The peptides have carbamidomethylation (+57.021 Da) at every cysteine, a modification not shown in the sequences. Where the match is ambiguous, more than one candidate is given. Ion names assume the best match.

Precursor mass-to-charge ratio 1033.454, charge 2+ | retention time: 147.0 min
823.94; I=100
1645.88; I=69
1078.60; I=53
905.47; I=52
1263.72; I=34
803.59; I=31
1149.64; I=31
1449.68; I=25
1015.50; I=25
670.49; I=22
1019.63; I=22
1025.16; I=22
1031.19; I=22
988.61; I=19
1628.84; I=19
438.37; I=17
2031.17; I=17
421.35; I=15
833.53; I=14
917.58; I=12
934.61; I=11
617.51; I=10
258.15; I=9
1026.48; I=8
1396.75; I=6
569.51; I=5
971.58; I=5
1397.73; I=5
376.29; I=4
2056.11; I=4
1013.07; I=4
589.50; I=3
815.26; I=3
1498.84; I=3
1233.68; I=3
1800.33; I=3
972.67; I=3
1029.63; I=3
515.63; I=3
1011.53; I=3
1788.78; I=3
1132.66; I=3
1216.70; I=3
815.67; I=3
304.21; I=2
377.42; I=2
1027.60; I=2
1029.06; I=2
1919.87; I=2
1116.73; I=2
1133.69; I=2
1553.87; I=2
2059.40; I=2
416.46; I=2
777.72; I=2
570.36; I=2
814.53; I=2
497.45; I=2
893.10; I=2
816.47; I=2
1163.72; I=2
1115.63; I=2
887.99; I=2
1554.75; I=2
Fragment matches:
y3: 438.37
y4: 569.51
y5: 670.49
y6: 833.53
y7: 934.61
y9: 1078.60
y10: 1149.64
y11: 1263.72
y12: 1449.68
y14: 1645.88
b2: 258.15
b3: 421.35
b5: 617.51
b6: 803.59
b7: 917.58
b8: 988.61
b10: 1132.66
b11: 1233.68
b12: 1396.75
b14: 1628.84
b15: 1788.78
b16: 1919.87
y14-H2O^2+: 814.53
b8-NH3: 971.58
b10-NH3: 1115.63
b11-NH3: 1216.70
a5: 589.50
y4 isotope: 570.36
b8-NH3 isotope: 972.67
b10 isotope: 1133.69
b12 isotope: 1397.73
Ranking:
#1 AWYPVWNAGSTYTMCMK, 0.99
Calculated mass: 2064.8896 Da
Share of listed intensity explained: 57%
Bonds covered: 13 of 16
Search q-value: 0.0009
Protein match: Adenylylsulfate reductase, subunit alpha (aprA, A0A975GFM6)
Residues: 244-260
Organism: Desulfonema limicola
Stretches of unproven order: A1-W2, P4-V5, G9-S10

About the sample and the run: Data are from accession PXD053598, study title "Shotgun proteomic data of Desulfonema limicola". The origin of the sample is Desulfonema limicola str. Jadebusen. Proteogenomic study of substrate-dependent catabolic and regulatory networks in the sulfate-reducing family Desulfobacteraceae. This dataset covers shotgun proteomes (soluble fraction) of Desulfonema limicola grown anaerobically with different organic substrates, here butyrate and a fatty acid mix, in biological replicates. The sample: strain: Jadebusen; material: cells; extract: whole-cell urea/thiourea lysate, tryptic in-solution digest (shotgun). Proteolytic enzyme: trypsin. Data were collected on Bruker Daltonics amaZon series. Low-resolution MS/MS; allow 0.5 m/z on fragment masses.